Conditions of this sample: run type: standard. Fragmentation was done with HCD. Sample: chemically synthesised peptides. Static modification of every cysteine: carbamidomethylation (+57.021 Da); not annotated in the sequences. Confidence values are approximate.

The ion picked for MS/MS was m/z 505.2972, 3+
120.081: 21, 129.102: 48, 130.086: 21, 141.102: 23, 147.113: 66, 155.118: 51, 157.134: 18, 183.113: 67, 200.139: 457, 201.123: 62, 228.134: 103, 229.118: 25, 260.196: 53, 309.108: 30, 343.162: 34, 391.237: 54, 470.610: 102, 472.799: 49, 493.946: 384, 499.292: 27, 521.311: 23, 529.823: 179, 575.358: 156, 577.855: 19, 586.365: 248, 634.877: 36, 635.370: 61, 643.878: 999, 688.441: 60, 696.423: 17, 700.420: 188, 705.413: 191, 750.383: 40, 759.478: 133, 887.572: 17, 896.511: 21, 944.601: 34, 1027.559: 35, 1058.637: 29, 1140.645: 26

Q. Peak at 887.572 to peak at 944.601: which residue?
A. The observed gap, 57.029, agrees with the residue mass of glycine (G), 57.021.

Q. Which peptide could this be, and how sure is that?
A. NLDINGKALALMIK
Probability: 99%
Could also be: n/a

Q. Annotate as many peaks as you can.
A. {"y1-H2O": 129.102, "y1-NH3": 130.086, "y1": 147.113, "a2": 200.139, "internal-LD-CO": 201.123, "b2": 228.134, "internal-LD": 229.118, "y2": 260.196, "b3": 343.162, "y3": 391.237, "y9++": 472.799, "precursor-H2O+++": 499.292, "y10-NH3++": 521.311, "y10++": 529.823, "y5": 575.358, "y11-NH3++": 577.855, "y11++": 586.365, "y12-H2O++": 634.877, "y12-NH3++": 635.370, "y12++": 643.878, "y6": 688.441, "y13++": 700.420, "y7": 759.478, "y8": 887.572, "y9": 944.601, "y10": 1058.637}

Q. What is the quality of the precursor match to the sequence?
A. The deviation from the calculated m/z of 505.2972 is 0.0 ppm.

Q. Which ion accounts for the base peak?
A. The m/z 643.878 peak is y12++, meaning the last 12 residues (DINGKALALMIK), charge 2+.

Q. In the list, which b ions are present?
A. b2 and b3.

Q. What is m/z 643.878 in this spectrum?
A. m/z 643.878 is assigned as y12++, that is, the last 12 residues (DINGKALALMIK), charge 2+.